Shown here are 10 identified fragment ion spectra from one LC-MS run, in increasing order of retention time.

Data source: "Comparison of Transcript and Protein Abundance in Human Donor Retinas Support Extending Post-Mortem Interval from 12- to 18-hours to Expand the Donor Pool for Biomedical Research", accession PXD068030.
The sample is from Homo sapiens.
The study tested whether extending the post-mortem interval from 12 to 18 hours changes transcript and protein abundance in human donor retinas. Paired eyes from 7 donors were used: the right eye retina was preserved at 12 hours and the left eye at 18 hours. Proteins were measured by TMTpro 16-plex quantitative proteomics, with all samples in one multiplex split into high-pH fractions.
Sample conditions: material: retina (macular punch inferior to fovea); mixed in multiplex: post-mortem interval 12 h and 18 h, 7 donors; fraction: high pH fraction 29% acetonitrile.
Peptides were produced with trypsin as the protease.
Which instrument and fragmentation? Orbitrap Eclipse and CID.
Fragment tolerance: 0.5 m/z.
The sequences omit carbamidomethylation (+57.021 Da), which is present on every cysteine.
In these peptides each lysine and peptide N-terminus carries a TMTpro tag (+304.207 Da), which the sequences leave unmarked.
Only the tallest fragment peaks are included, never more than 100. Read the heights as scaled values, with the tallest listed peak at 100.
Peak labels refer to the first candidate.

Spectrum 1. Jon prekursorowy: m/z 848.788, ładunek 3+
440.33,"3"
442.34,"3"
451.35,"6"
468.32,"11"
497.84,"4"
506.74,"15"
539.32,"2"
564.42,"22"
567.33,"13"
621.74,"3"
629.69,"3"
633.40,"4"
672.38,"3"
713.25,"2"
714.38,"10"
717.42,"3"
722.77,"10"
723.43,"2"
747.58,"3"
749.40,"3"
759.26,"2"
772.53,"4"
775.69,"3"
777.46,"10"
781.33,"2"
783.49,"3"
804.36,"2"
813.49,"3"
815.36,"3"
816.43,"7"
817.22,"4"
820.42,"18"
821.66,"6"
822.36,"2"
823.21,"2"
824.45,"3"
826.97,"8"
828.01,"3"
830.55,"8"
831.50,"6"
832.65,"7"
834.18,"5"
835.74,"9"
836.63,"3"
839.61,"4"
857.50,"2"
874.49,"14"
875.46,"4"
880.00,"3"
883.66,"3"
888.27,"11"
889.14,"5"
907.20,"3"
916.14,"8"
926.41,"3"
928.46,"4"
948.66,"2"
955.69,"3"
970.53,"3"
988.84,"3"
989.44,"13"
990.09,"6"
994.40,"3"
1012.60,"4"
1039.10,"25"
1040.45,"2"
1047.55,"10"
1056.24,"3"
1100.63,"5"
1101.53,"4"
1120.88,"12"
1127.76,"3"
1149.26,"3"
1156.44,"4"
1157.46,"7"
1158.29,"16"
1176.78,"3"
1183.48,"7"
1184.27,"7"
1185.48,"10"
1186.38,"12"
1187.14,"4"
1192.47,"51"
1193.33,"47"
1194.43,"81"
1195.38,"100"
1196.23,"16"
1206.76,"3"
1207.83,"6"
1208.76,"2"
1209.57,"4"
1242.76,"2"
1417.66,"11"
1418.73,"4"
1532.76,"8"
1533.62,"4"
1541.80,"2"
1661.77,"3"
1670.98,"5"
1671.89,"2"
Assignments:
a1: 440.33
y1: 451.35
b1: 468.32
y3++: 506.74
a2: 539.32
y4++: 564.42
b2: 567.33
y6++: 672.38
b3: 714.38
y7++: 722.77
y9-H2O++: 826.97
y9++: 835.74
b4: 874.49
b4 isotope: 875.46
y2: 883.66
y10++: 916.14
y11++: 989.44
y3: 1012.60
b12++: 1047.55
b6: 1100.63
b6 isotope: 1101.53
y4: 1127.76
y5: 1242.76
b9: 1417.66
b9 isotope: 1418.73
b10: 1532.76
b10 isotope: 1533.62
b11: 1661.77
y9: 1670.98
y9 isotope: 1671.89
Match: YVFCPETTDDEKK
Reliability: very high, 99%
Modified residues: only the fixed ones; Explained intensity: 26%; Bonds covered: 11 of 12; Neutral mass: 2543.342 Da; Order not fixed by the main ion series: P5-E6

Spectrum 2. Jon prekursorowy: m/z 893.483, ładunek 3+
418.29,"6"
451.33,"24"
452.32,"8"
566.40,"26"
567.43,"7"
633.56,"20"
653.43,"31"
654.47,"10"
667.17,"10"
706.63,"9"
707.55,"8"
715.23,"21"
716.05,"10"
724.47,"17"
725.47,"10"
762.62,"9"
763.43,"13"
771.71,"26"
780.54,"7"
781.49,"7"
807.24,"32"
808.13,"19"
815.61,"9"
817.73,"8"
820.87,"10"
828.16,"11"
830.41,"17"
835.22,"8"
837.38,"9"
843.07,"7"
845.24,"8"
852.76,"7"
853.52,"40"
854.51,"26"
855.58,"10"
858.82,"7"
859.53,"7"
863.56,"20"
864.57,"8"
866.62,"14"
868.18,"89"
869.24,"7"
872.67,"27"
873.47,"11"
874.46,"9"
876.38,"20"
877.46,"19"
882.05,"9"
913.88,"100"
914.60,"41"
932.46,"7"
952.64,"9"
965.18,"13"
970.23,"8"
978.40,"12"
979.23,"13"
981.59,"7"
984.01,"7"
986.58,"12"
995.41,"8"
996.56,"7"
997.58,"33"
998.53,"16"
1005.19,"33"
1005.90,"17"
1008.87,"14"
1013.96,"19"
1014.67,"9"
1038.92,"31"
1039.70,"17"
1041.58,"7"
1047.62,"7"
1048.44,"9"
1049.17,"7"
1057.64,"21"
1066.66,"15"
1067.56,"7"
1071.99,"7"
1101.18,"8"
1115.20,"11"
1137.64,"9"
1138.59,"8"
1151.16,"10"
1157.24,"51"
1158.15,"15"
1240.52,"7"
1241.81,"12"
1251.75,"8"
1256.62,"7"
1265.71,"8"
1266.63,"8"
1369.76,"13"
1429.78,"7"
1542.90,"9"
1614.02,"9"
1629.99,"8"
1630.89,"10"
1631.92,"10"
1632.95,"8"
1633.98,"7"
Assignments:
y1: 451.33
y2: 566.40
y2 isotope: 567.43
b9++: 633.56
y3: 653.43
y3 isotope: 654.47
b10++: 715.23
y4: 724.47
y4 isotope: 725.47
b11-H2O++: 762.62
b11++: 771.71
b12++: 807.24
y12++: 820.87
y5: 853.52
y5 isotope: 854.51
b14++: 913.88
y6: 952.64
b15++: 978.40
b6: 981.59
y7: 1066.66
y7 isotope: 1067.56
y8: 1137.64
y8 isotope: 1138.59
b9: 1265.71
b9 isotope: 1266.63
Match: FVSQTNGNLYIANVEASDK
Reliability: high, 90%
Modified residues: only the fixed ones; Explained intensity: 33%; Bonds covered: 12 of 18; Neutral mass: 2677.427 Da; Order not fixed by the main ion series: F1-N6, N8-L9

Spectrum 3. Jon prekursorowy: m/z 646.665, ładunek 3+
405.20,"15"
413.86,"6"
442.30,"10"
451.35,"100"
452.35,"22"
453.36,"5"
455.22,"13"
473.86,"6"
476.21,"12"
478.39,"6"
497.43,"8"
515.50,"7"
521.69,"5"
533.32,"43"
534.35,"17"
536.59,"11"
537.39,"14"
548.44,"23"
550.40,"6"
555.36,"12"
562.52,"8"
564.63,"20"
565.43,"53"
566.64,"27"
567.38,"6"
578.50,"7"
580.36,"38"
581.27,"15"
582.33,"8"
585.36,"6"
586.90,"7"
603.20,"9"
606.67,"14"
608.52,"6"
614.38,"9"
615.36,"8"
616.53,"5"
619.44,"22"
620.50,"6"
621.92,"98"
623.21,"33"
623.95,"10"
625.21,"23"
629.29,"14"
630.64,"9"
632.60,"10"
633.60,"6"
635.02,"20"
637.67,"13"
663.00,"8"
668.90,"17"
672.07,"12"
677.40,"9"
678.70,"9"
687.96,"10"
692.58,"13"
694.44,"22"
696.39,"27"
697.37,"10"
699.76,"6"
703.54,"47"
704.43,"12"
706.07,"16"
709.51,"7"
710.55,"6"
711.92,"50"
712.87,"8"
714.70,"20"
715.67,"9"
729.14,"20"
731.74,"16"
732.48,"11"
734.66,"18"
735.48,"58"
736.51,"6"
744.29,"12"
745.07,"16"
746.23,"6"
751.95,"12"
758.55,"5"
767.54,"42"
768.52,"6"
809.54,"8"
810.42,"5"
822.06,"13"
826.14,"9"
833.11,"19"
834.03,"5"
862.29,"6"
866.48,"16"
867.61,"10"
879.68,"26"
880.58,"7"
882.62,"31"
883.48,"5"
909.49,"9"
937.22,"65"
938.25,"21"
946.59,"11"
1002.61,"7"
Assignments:
y3 or y7++: 405.20
a2: 451.35
y4: 476.21
y5: 533.32
y5 isotope: 534.35
a3: 550.40
b8++: 565.43
b3: 578.50
b9++: 621.92
y6: 696.39
y6 isotope: 697.37
b10++: 703.54
b4: 709.51
b12++: 767.54
y7: 809.54
b13++: 833.11
y8: 866.48
y8 isotope: 867.61
b14++: 882.62
b6: 909.49
Match: SSVMAEYGLYGAMVR
Reliability: high, 90%
Modified residues: only the fixed ones; Explained intensity: 35%; Bonds covered: 11 of 14; Neutral mass: 1936.973 Da; Order not fixed by the main ion series: S1-V3, A5-E6

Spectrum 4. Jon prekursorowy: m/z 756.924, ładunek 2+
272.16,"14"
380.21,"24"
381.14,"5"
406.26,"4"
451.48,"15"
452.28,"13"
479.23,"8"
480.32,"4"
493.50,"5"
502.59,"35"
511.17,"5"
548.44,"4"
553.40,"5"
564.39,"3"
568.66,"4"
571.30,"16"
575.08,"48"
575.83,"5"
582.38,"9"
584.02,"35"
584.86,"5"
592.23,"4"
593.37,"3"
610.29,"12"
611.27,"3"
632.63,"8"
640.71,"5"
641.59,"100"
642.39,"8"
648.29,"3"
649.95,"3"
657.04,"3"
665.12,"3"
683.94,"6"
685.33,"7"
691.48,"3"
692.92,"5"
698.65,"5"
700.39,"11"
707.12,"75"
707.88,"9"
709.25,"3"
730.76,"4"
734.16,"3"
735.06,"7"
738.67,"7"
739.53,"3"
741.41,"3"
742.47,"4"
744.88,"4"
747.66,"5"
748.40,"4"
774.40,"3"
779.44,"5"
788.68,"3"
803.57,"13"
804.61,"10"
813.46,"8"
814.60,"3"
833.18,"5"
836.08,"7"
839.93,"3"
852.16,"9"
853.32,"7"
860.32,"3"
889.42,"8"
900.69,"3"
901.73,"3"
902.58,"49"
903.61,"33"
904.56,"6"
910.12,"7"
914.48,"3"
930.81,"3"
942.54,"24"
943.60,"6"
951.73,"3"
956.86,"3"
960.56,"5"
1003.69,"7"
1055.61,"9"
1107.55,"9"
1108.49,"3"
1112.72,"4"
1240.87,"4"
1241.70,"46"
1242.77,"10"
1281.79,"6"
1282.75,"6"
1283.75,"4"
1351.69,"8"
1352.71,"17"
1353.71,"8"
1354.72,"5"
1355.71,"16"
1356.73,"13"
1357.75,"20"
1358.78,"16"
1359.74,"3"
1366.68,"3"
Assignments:
y2: 272.16
b1: 406.26
y5: 571.30
y6 or b3: 700.39
y7 or b4: 813.46
a5: 914.48
b5: 942.54
b5 isotope: 943.60
y8: 960.56
b6: 1055.61
y9: 1107.55
y9 isotope: 1108.49
b7: 1112.72
b8: 1241.70
b8 isotope: 1242.77
Match: TFFLEIGEPR
Reliability: high, 90%
Modified residues: only the fixed ones; Explained intensity: 16%; Bonds covered: 6 of 9; Neutral mass: 1511.833 Da; Order not fixed by the main ion series: F3-E5, P9-R10

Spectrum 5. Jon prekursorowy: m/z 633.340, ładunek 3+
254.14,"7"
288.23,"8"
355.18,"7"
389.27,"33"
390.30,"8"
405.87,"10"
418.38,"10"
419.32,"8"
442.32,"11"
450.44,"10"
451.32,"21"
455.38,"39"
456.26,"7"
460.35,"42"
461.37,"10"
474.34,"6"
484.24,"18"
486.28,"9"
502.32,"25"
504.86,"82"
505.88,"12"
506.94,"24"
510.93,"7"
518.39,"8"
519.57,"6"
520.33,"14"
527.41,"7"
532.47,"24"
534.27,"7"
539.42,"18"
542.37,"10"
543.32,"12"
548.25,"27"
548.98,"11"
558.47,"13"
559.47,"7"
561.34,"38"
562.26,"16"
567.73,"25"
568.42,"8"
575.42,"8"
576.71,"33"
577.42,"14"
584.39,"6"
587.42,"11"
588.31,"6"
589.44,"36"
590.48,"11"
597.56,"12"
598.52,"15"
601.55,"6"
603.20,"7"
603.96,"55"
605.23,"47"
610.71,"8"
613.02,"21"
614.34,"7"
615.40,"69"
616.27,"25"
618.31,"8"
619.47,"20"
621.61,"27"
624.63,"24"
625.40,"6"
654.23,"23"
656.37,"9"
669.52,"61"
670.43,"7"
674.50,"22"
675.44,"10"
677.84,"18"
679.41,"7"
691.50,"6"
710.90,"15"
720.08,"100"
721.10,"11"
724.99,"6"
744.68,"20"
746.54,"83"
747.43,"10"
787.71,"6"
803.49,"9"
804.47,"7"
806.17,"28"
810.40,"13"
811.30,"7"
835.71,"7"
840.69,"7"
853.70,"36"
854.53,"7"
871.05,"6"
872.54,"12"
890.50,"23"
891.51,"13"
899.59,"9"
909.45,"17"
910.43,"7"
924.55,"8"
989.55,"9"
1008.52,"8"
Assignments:
y2: 288.23
y3: 389.27
y3 isotope: 390.30
y4-H2O: 442.32
y4: 460.35
y4 isotope: 461.37
y5-H2O: 543.32
b7++: 548.25
y5: 561.34
y5 isotope: 562.26
b8-H2O++: 603.96
b8++: 613.02
b9++: 669.52
y6: 674.50
y6 isotope: 675.44
b3: 679.41
b10++: 720.08
b11-H2O++: 746.54
y7: 803.49
b12++: 806.17
b4: 810.40
b4 isotope: 811.30
b13-H2O++: 853.70
y8: 890.50
y8 isotope: 891.51
b5: 909.45
b5 isotope: 910.43
y9: 989.55
b6: 1008.52
Match: CVDMVVSELTATIR
Reliability: high, 90%
Modified residues: only the fixed ones; Explained intensity: 41%; Bonds covered: 10 of 13; Neutral mass: 1896.998 Da; Order not fixed by the main ion series: C1-D3, I13-R14

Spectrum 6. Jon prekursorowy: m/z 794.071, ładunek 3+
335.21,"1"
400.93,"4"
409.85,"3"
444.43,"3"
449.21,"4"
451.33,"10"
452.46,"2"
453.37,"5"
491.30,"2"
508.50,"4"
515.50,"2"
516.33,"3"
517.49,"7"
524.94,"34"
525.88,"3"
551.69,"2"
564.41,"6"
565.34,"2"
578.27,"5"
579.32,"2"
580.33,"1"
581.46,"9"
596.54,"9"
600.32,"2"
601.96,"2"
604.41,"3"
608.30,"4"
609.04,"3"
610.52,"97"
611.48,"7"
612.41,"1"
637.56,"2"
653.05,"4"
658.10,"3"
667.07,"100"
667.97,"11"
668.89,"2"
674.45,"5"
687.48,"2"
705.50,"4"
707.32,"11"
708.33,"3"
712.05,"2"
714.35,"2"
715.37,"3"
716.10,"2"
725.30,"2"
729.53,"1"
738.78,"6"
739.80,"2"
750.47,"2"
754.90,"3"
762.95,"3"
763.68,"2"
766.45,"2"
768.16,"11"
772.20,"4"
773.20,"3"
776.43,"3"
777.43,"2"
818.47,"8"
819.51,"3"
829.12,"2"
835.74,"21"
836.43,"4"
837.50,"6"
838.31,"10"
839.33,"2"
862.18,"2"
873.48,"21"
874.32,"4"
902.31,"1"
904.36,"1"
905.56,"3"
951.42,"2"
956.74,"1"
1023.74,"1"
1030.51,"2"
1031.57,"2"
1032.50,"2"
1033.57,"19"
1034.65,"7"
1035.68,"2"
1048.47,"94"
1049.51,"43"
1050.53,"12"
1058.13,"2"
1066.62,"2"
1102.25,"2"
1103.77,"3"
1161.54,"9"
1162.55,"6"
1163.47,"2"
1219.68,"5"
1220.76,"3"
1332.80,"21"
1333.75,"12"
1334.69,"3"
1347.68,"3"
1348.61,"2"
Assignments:
y3: 449.21
y8++: 524.94
y4: 578.27
y4 isotope: 579.32
y9++: 581.46
b3: 604.41
b8++: 610.52
b9++: 667.07
y10++: 674.45
b4: 705.50
y5: 707.32
y5 isotope: 708.33
b10++: 715.37
b11-H2O++: 762.95
b5: 818.47
b5 isotope: 819.51
b12++: 837.50
y6: 838.31
y6 isotope: 839.33
b6: 905.56
b7: 1033.57
b7 isotope: 1034.65
y8: 1048.47
y8 isotope: 1049.51
y9: 1161.54
y9 isotope: 1162.55
b8: 1219.68
b8 isotope: 1220.76
b9: 1332.80
b9 isotope: 1333.75
y10: 1347.68
y10 isotope: 1348.61
Match: GEITLSQWIPLMEENCR
Reliability: very high, 99%
Modified residues: only the fixed ones; Explained intensity: 68%; Bonds covered: 12 of 16; Neutral mass: 2379.191 Da; Order not fixed by the main ion series: G1-I3, N15-R17

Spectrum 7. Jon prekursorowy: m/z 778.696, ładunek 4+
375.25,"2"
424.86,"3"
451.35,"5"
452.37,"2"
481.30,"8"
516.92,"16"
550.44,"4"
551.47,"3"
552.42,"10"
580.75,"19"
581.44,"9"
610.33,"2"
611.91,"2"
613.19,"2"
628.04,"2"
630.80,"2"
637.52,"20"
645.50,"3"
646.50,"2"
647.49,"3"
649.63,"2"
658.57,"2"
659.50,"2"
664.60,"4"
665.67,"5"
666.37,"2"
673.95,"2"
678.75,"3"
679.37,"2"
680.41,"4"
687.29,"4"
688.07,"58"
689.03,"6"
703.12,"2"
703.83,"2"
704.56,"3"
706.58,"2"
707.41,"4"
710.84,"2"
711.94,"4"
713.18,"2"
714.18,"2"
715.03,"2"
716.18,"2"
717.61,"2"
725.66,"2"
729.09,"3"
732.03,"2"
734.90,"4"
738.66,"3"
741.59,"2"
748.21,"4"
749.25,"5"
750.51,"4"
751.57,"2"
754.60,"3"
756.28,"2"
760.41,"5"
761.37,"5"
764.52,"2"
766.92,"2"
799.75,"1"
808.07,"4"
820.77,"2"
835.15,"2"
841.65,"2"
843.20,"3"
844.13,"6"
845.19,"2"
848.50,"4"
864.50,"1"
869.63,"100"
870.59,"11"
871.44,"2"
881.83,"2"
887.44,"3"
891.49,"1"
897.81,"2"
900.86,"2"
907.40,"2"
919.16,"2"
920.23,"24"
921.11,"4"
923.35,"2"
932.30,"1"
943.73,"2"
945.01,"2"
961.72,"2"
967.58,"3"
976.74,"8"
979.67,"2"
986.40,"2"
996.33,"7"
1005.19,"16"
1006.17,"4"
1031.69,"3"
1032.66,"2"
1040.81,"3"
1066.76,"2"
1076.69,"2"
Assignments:
b6++: 481.30
b7++: 516.92
b8++: 552.42
b10++: 637.52
b11++ or y17-H2O+++: 688.07
b5: 848.50
y13++: 869.63
y14++: 920.23
y15++: 976.74
y16++: 1005.19
Match: FPEAVLAAGLTPETPAEIVALEHK
Reliability: very high, 99%
Modified residues: only the fixed ones; Explained intensity: 50%; Bonds covered: 7 of 23; Neutral mass: 3110.755 Da; Order not fixed by the main ion series: F1-V5, P12-K24

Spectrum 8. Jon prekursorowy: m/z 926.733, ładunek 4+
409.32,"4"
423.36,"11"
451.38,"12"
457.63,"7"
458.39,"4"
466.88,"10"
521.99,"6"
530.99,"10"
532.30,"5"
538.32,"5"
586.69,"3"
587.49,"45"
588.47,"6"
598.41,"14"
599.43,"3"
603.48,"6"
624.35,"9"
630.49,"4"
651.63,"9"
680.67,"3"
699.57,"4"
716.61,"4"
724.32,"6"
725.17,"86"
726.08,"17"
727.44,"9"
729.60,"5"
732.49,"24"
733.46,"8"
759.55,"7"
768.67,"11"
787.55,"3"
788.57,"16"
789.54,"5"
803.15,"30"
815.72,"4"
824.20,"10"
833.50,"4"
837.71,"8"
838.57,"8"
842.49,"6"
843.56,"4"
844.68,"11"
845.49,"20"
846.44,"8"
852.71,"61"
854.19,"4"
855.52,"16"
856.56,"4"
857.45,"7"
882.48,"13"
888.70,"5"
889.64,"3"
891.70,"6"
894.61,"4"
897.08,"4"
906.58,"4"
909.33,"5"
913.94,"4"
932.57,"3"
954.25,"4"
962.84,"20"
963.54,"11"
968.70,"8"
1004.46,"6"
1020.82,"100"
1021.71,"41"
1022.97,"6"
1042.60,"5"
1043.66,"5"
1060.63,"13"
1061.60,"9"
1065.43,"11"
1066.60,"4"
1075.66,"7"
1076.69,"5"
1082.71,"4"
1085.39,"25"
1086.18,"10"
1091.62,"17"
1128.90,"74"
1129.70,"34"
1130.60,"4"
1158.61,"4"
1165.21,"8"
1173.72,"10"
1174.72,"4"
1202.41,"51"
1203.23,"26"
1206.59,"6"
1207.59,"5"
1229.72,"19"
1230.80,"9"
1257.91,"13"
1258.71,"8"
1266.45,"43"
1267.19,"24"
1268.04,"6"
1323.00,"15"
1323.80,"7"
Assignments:
y3: 409.32
b2: 532.30
y4: 538.32
b8++: 587.49
b3: 603.48
y5: 724.32
b10++: 725.17
b4: 732.49
b4 isotope: 733.46
y13++: 837.71
y21+++: 844.68
b5: 845.49
b5 isotope: 846.44
y22+++: 882.48
b6: 932.57
y17++: 1020.82
b7-H2O: 1042.60
b7: 1060.63
b7 isotope: 1061.60
y18++: 1085.39
y19++: 1128.90
b8: 1173.72
b8 isotope: 1174.72
y20++ or b19-H2O++: 1202.41
y21++: 1266.45
y22++: 1323.00
Match: LNAELSQLQFSEPVGIIYNPVEYAWEPHR
Reliability: very high, 99%
Modified residues: only the fixed ones; Explained intensity: 45%; Bonds covered: 14 of 28; Neutral mass: 3702.903 Da; Order not fixed by the main ion series: L1-N2, Q9-F10, P13-I16, I17-A24, P27-R29

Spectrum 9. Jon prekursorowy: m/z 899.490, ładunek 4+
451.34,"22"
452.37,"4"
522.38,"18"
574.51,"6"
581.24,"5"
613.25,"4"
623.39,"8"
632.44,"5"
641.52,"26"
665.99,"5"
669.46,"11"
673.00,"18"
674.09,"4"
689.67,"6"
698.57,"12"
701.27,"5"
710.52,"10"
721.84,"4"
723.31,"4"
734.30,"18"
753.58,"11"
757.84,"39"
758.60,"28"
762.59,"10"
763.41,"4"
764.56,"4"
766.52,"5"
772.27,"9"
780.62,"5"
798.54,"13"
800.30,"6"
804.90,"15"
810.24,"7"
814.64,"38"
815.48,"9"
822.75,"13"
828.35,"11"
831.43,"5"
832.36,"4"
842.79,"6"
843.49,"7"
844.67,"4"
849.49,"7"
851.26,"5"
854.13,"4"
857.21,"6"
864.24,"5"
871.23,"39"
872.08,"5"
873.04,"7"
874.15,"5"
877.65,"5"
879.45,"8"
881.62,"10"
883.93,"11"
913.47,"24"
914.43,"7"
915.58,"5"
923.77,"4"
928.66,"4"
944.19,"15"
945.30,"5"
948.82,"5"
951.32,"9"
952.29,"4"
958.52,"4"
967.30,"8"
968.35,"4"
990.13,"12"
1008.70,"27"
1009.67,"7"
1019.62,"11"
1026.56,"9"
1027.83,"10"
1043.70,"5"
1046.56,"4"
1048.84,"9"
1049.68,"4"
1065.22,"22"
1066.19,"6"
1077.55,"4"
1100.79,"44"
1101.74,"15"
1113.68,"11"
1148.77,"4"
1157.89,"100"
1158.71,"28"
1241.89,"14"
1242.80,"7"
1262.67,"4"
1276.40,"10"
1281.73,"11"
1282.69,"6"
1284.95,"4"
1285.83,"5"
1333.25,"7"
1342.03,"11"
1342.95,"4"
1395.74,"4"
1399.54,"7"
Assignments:
y1: 451.34
y1 isotope: 452.37
y2: 522.38
y9++: 641.52
y3: 669.46
b10++: 673.00
y10++: 698.57
b4-H2O: 710.52
b12++: 757.84
y4: 798.54
b13++: 814.64
b14++: 871.23
y5: 913.47
y5 isotope: 914.43
b15++: 951.32
b16++: 1008.70
y6: 1026.56
b17++: 1065.22
b18++: 1100.79
y7: 1113.68
b19++: 1157.89
b21++: 1241.89
b22-H2O++: 1276.40
y9: 1281.73
y9 isotope: 1282.69
b23++: 1342.03
y10: 1395.74
Match: LGRPTLSSEVGIIICDIANPASLDEM[Oxidation]AK
Reliability: very high, 99%
Modified residues: oxidation on M26; Explained intensity: 51%; Bonds covered: 16 of 27; Neutral mass: 3593.931 Da; Order not fixed by the main ion series: L1-V10, G11-I12, P20-A21

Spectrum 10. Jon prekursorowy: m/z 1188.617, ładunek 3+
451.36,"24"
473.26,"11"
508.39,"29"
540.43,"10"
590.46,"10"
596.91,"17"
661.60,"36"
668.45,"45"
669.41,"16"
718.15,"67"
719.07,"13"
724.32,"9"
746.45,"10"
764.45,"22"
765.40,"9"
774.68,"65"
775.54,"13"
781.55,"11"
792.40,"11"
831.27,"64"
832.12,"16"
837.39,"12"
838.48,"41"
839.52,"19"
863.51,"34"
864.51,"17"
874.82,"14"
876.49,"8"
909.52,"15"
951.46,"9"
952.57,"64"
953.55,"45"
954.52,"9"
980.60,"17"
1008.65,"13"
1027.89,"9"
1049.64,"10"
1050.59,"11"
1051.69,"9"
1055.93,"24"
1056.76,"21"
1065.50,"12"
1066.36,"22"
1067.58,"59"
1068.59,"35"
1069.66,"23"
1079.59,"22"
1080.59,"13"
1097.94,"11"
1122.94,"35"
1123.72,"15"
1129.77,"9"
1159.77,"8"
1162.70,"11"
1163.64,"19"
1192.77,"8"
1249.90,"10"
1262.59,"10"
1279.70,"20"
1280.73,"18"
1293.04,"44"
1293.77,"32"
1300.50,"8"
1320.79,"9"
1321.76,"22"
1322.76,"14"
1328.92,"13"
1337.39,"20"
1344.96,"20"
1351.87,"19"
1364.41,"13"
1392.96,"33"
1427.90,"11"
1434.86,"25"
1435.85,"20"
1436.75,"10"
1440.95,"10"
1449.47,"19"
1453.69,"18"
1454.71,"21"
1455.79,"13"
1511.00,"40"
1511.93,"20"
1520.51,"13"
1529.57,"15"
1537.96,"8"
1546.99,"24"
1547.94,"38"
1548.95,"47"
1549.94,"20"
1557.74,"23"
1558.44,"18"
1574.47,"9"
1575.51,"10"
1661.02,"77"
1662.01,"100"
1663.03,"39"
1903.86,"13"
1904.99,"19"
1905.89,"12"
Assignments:
y1: 451.36
y2: 508.39
b3: 590.46
b10++: 661.60
y3: 668.45
y3 isotope: 669.41
b11++: 718.15
b5-H2O: 746.45
b5: 764.45
b5 isotope: 765.40
b12++: 774.68
y4: 781.55
b13++: 831.27
y5: 838.48
y5 isotope: 839.52
b14++: 874.82
y6: 952.57
y6 isotope: 953.55
a7 or b16-H2O++: 980.60
b7: 1008.65
y7-NH3: 1050.59
y7-NH3 isotope: 1051.69
y16++: 1065.50
y7: 1067.58
y7 isotope: 1068.59
b8: 1079.59
b8 isotope: 1080.59
y8-H2O: 1162.70
y8-NH3: 1163.64
b9 or b19++: 1192.77
y9: 1279.70
y9 isotope: 1280.73
a10: 1293.77
b10: 1321.76
b10 isotope: 1322.76
b11: 1434.86
b11 isotope: 1435.85
b12: 1547.94
b13: 1661.02
y14: 1903.86
y14 isotope: 1904.99
Match: VADSSPFALELLISDDCFVLDNGLCGK
Reliability: very high, 99%
Modified residues: only the fixed ones; Explained intensity: 51%; Bonds covered: 17 of 26; Neutral mass: 3562.829 Da; Order not fixed by the main ion series: V1-D3, P6-F7, L9-E10, D15-F18, V19-L20